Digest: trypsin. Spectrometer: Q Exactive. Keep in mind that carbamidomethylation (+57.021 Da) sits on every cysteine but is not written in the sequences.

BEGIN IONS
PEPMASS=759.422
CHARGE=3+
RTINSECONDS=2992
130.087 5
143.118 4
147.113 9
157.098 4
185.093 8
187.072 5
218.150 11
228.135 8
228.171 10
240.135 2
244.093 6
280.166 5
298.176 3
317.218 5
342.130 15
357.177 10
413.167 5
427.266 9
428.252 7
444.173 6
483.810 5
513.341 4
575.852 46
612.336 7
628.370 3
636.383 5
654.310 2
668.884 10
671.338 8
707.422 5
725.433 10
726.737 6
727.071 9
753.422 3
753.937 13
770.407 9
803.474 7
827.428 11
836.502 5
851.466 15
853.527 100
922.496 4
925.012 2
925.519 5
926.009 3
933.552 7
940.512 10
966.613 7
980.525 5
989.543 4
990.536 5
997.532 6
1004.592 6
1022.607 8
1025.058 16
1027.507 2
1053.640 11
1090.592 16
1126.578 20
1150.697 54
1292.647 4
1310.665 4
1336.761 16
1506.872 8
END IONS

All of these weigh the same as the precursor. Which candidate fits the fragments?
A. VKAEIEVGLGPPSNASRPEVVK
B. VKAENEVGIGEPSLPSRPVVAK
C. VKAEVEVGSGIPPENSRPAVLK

Candidate B: VKAENEVGIGEPSLPSRPVVAK. The number of matched b and y ions is 6 for A, 30 for B and 6 for C.

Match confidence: very high, 99%
Peak labels: 130.087 -> y(1)-NH3, 147.113 -> y(1), 157.098 -> int(VG), 185.093 -> int(PS), 187.072 -> int(GE), 218.150 -> y(2), 228.135 -> int(GIG), 228.171 -> b(2), 244.093 -> int(EN), 280.166 -> int(PSL-H2O), 298.176 -> int(PSL), 317.218 -> y(3), 357.177 -> int(GIGE), 427.266 -> y(8)^2, 428.252 -> b(4), 444.173 -> int(AENE), 483.810 -> y(9)^2, 513.341 -> y(5), 575.852 -> y(11)^2, 636.383 -> int(PSRPVV), 654.310 -> b(6)-NH3, 668.884 -> y(13)^2, 671.338 -> b(6), 725.433 -> y(14)^2, 753.422 -> precursor-H2O^3, 753.937 -> y(15)^2, 770.407 -> b(7), 803.474 -> y(16)^2, 827.428 -> b(8), 836.502 -> y(8)-NH3, 853.527 -> y(8), 922.496 -> b(9)-H2O, 925.012 -> y(18)^2, 925.519 -> y(18)^2 isotope, 940.512 -> b(9), 966.613 -> y(9), 980.525 -> b(19)^2, 989.543 -> y(19)^2, 997.532 -> b(10), 1025.058 -> y(20)^2, 1053.640 -> y(10), 1126.578 -> b(11), 1150.697 -> y(11), 1292.647 -> b(13)-H2O, 1310.665 -> b(13), 1336.761 -> y(13), 1506.872 -> y(15)